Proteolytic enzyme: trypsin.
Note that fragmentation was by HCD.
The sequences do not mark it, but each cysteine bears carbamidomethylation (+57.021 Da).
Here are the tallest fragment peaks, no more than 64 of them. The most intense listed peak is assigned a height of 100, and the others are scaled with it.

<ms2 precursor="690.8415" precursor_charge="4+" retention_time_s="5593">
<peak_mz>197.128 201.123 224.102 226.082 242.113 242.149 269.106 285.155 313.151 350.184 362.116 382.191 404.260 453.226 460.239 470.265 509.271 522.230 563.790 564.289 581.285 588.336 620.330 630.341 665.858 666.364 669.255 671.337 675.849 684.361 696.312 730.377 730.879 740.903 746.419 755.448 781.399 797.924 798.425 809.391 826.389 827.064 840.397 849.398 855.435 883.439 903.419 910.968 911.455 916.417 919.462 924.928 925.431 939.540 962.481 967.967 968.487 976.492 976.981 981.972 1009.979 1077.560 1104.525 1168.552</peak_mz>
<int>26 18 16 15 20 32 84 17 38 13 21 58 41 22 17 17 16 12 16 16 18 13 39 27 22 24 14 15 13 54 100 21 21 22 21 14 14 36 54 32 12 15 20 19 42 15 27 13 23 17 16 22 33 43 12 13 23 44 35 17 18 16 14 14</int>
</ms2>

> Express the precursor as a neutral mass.
The value is 2759.337 Da, the product of (m/z − 1.00728) and 4.

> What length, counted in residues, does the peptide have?
Length: 23 residues.

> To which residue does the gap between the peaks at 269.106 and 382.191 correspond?
The spacing of 113.085 matches leucine or isoleucine (L/I), whose residue mass is 113.084.

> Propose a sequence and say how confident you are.
MHIAQDINQDNLQLFLNSYNGRR (prob. 90%)

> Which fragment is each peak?
* 563.79 = y9++
* 620.33 = y10++
* 684.36 = y11++
* 740.90 = y12++
* 797.92 = y13++
* 855.44 = y14++
* 919.46 = y15++
* 976.49 = y16++
* 269.11 = b2+
* 382.19 = b3+
* 453.23 = b4+
* 581.29 = b5+
* 696.31 = b6+
* 809.39 = b7+
* 849.40 = y7-NH3+
* 962.48 = y8-NH3+
* 675.85 = y11-NH3++
* 967.97 = y16-NH3++
* 781.40 = a7+
* 242.15 = int(LQ)
* 564.29 = y9++ isotope
* 798.43 = y13++ isotope

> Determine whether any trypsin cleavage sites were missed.
1 in total, after R22.

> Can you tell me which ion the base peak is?
m/z 696.312: b6+, the first 6 residues (MHIAQD), charge 1+.

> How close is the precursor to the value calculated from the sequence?
The computed m/z is 690.8463; the error is therefore -7.0 ppm.

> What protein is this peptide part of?
Protein NDRG3 (NDRG3, Q9UGV2), residues 211 to 233.